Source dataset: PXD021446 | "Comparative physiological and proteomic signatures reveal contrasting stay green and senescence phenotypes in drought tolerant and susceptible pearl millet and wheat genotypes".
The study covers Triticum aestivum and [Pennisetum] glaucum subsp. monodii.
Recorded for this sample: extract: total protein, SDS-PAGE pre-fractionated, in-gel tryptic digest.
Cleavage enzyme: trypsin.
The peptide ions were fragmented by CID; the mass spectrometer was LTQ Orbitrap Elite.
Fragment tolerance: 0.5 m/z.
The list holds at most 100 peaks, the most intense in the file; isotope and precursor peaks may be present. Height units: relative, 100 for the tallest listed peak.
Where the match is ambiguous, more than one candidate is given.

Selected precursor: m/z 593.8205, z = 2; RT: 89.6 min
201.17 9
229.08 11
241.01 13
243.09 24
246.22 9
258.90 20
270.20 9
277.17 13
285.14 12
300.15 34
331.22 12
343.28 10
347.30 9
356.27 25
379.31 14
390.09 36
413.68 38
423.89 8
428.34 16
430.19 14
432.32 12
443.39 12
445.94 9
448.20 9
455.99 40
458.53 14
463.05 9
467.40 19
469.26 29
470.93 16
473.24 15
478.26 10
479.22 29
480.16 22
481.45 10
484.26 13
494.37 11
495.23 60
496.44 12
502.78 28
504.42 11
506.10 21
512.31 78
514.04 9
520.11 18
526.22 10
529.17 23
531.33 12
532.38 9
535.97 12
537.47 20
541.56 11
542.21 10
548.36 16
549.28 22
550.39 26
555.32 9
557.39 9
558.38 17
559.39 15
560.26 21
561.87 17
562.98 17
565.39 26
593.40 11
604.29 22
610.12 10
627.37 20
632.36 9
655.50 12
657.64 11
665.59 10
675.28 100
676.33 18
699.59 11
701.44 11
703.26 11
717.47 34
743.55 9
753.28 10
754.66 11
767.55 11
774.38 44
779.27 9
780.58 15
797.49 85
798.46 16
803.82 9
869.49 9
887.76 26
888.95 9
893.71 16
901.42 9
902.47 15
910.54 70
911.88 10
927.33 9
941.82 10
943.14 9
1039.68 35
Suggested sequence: GAK[Carbamyl]IVDGILEE, 0.85
Modified residues: carbamylation on K3 | Molecular formula: C51H87N13O19 | Precursor error: +2.0 ppm | Intensity explained: 33% | Precursor neutral mass: 1185.626 Da
Fragment matches: 277.17 y2, 390.09 y3, 560.26 y5, 675.28 y6, 774.38 y7, 300.15 b3, 512.31 b5, 627.37 b6, 797.49 b8, 910.54 b9, 455.99 b9^2, 1039.68 b10, 869.49 y8-H2O, 676.33 y6 iso1, 798.46 b8 iso1